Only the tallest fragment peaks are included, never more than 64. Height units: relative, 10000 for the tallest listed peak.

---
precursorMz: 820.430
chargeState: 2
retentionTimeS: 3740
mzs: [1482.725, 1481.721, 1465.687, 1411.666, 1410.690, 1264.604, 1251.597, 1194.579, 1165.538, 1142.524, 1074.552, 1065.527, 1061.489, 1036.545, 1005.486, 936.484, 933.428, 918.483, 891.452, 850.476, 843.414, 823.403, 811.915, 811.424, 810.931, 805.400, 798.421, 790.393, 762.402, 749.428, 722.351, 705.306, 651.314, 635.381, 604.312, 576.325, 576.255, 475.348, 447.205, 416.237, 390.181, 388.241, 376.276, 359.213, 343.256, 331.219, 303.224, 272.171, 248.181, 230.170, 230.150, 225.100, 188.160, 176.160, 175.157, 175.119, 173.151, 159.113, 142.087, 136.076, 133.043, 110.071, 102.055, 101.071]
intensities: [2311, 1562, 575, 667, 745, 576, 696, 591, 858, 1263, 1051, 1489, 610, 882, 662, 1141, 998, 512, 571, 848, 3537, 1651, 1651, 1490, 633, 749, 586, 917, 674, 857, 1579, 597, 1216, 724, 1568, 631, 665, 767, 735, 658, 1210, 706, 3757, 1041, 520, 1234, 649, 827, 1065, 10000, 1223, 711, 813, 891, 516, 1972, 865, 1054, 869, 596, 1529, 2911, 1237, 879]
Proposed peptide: (tmt)-TGSEWTNC(cam)VK(tmt), 99%
Modified residues: a TMT 6/10/11-plex tag on the N-terminus, carbamidomethylation on C8 and a TMT 6/10/11-plex tag on K10
Theoretical neutral mass: 1638.8441 Da
Share of listed intensity explained: 41%
Backbone bonds with an ion: 8 of 9
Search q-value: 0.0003
Protein match: Complement C2 (C2, Q3SYW2)
Taxon: Bos taurus
Stretches of unproven order: S3-E4
Fragment ions:
- 102.055: Imm-E
- 133.043: Imm-C(cam)
- 230.170: intact tag
- 303.224: a(1)
- 331.219: b(1)
- 376.276: y(1)
- 388.241: b(2)
- 475.348: y(2)
- 576.325: a(4)
- 604.312: b(4)
- 635.381: y(3)
- 749.428: y(4)
- 762.402: a(5)
- 790.393: b(5)
- 811.424: p-H2O²⁺
- 811.915: p-NH3²⁺
- 850.476: y(5)
- 891.452: b(6)
- 1005.486: b(7)
- 1036.545: y(6)
- 1264.604: b(9)

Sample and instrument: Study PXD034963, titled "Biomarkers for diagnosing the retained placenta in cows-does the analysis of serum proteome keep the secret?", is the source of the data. The analysed material came from Bos taurus. Sample conditions: material: serum; time: 12-24 h after calving; mixed groups: retained placenta and physiologic puerperium samples plus pooled internal standard. Proteolysis was carried out with trypsin. These spectra were measured on Q Exactive.